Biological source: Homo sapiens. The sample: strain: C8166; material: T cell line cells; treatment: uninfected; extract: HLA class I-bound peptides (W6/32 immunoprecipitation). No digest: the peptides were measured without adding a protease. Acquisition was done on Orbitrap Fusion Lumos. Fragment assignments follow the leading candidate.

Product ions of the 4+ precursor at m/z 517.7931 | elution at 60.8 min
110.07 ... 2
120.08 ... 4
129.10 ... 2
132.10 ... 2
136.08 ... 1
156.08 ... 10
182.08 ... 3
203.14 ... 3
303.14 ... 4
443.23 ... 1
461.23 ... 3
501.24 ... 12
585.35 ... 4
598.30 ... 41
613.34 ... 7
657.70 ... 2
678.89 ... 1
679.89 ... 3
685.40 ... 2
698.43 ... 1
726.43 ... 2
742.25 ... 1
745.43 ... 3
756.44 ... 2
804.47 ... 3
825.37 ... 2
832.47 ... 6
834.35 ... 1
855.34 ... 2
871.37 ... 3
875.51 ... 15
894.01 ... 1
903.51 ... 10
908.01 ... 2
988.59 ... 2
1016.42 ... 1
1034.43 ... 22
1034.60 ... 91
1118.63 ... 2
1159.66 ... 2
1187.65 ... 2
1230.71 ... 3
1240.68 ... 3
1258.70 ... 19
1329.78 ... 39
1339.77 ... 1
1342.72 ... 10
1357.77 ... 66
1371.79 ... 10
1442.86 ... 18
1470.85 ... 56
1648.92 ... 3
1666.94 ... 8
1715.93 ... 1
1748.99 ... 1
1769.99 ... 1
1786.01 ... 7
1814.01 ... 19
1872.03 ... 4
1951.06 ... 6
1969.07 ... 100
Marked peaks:
- y17+, 1969.07
- b12+, 1357.77
- b13+, 1470.85
- y5+, 598.30
- a12+, 1329.78
- b11+, 1258.70
- a13+, 1442.86
- y4+, 501.24
- y12+, 1342.72
- y1+, 156.08
- b5+, 613.34
- y17-H2O+, 1951.06
- imm. F, 120.08
- y2+, 303.14
- a5+, 585.35
- y16+, 1872.03
- a11+, 1230.71
- imm. H, 110.07
- b6+, 726.43
- y15+, 1715.93
- b12-H2O+, 1339.77
- b16-NH3+, 1748.99
- imm. Y, 136.08
- a6+, 698.43
- internal PPTF, 443.23
Call: VPRPYIAARFSVLPPTFH (prob. 99%)
Theoretical neutral mass: 2067.1418 Da
Mass error: +0.7 ppm
Matched intensity: 63%
Backbone bonds with an ion: 11 of 17
Organism: Homo sapiens